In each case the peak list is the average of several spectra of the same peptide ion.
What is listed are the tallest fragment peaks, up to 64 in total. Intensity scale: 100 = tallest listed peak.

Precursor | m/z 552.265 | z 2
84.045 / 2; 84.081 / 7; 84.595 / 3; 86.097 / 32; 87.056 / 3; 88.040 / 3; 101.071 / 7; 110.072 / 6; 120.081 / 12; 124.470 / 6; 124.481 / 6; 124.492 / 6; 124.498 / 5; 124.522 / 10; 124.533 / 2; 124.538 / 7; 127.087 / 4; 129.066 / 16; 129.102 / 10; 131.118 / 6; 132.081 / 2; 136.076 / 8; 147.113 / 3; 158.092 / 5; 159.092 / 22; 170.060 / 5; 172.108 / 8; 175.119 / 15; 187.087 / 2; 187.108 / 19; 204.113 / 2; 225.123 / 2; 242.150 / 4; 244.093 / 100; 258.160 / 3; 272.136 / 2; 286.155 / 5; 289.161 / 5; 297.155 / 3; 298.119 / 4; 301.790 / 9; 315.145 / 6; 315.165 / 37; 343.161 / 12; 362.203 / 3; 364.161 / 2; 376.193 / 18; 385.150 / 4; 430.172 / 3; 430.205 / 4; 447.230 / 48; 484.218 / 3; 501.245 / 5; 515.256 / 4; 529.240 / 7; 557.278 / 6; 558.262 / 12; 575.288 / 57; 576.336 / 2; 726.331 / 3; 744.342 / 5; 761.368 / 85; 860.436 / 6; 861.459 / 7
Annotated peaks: 175.119: y1, 289.161: y2, 376.193: y3, 447.230: y4, 575.288: y5, 761.368: y6, 860.436: y7, 129.066: b2, 244.093: b3, 343.161: b4, 529.240: b5, 158.092: y1-NH3, 272.136: y2-NH3, 430.205: y4-NH3, 557.278: y5-H2O, 558.262: y5-NH3, 744.342: y6-NH3, 101.071: a2, 315.165: a4, 501.245: a5, 258.160: int. VW-CO, 286.155: int. VW, 315.145: int. WQ, 84.045: Imm-Q-NH3, 87.056: Imm-N, 88.040: Imm-D, 159.092: Imm-W
Best match: AGDVWQASNR (99%)
Modified residues: none; Theoretical neutral mass: 1102.5156 Da; Backbone bonds with an ion: 8 of 9; Protein match: Putrescine-binding periplasmic protein PotF (potF, P31133); Protein's organism: Escherichia coli; Order not fixed by the main ion series: A1-G2

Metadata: Taxonomy: Escherichia coli. Fragmented using HCD.